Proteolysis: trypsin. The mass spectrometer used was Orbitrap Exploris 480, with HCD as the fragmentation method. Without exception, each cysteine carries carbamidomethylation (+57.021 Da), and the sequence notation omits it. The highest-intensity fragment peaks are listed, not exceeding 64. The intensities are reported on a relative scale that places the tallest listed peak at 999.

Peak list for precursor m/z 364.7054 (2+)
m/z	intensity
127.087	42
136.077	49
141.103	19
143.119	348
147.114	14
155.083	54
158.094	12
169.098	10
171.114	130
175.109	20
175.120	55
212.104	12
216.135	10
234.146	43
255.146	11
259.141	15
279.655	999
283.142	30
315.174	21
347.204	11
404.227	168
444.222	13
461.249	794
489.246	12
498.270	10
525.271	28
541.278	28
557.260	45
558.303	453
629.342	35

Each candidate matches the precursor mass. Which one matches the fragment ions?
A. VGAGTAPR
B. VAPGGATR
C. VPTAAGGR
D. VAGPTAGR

B, peptide VAPGGATR.

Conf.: 99%
Marked peaks:
mz,ion
175.12,y1
347.20,y3
404.23,y4
461.25,y5
558.30,y6
279.66,y6 2+
629.34,y7
315.17,y7 2+
171.11,b2
158.09,y1-NH3
259.14,y2-NH3
444.22,y5-NH3
541.28,y6-NH3
143.12,a2
127.09,internal PG-CO
141.10,internal AP-CO
155.08,internal PG
169.10,internal AP
212.10,internal PGG
283.14,internal APGG